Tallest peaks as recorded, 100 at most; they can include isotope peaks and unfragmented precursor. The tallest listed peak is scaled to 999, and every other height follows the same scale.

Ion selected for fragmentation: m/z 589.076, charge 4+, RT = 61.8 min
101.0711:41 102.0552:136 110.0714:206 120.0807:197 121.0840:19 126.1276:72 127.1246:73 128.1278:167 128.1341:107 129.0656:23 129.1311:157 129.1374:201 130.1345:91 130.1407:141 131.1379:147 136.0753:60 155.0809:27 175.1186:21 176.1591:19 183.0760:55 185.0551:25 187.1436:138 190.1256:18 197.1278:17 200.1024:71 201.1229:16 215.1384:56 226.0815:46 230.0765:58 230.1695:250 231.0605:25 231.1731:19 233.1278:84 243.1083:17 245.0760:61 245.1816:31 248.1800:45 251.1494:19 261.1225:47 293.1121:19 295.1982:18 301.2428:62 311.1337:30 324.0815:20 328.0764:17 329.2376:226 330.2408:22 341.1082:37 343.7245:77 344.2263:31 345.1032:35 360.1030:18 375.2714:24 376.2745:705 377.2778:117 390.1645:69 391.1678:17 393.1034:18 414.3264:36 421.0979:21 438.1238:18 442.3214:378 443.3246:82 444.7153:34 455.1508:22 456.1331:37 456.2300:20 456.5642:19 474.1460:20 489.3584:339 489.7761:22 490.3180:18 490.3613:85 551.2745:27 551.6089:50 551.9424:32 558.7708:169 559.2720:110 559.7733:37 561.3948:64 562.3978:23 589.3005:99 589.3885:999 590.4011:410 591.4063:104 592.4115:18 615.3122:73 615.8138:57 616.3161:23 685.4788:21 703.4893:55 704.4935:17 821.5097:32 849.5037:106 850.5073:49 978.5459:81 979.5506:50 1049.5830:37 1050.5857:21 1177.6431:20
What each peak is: {"376.2745": "y1", "489.3584": "y2", "245.1816": "y2(2+)", "703.4893": "y4", "329.2376": "b1", "442.3214": "b2", "849.5037": "b5", "978.5459": "b6", "1049.5830": "b7", "1177.6431": "b8", "685.4788": "y4-H2O", "301.2428": "a1", "414.3264": "a2", "561.3948": "a3", "821.5097": "a5", "187.1436": "int. LT-CO", "197.1278": "int. LT-H2O", "200.1024": "int. AQ", "215.1384": "int. LT", "230.0765": "int. ND", "231.0605": "int. DD", "233.1278": "int. PY-CO", "243.1083": "int. QN", "245.0760": "int. DE", "261.1225": "int. PY", "293.1121": "int. YE", "345.1032": "int. NDD", "360.1030": "int. DDE", "390.1645": "int. PYE", "474.1460": "int. NDDE", "101.0711": "imm. Q", "102.0552": "imm. E", "120.0807": "imm. F", "136.0753": "imm. Y", "230.1695": "whole tag", "126.1276": "reporter", "127.1246": "reporter", "128.1278": "reporter", "128.1341": "reporter", "129.1311": "reporter", "129.1374": "reporter", "130.1345": "reporter", "130.1407": "reporter", "131.1379": "reporter", "121.0840": "imm. F+i", "231.1731": "whole tag+i", "330.2408": "b1+i", "377.2778": "y1+i", "391.1678": "int. PYE+i", "443.3246": "b2+i", "490.3613": "y2+i", "562.3978": "a3+i", "704.4935": "y4+i", "850.5073": "b5+i", "979.5506": "b6+i", "1050.5857": "b7+i"}
Best candidate: [TMT6plex]-VIFPYEAQNDDELTIK[TMT6plex] (prob. 90%)
Elemental formula: C102[13C]8H171N21[15N]2O33
Calculated monoisotopic mass: 2352.2619 Da
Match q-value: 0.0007
Protein: SH3 domain-containing kinase-binding protein 1 (Sh3kbp1, Q8R550)
Protein's organism: Mus musculus

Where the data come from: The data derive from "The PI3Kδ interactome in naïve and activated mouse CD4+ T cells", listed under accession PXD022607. This sample is of Mus musculus origin. The sample: material: CD4+ T cell blasts; extract: streptavidin affinity purification; mixed: p110δ-AviTag vs control pull-down, unstimulated vs TCR-stimulated. The proteins were cleaved with trypsin. Acquisition details: instrument Q Exactive Plus, fragmentation HCD.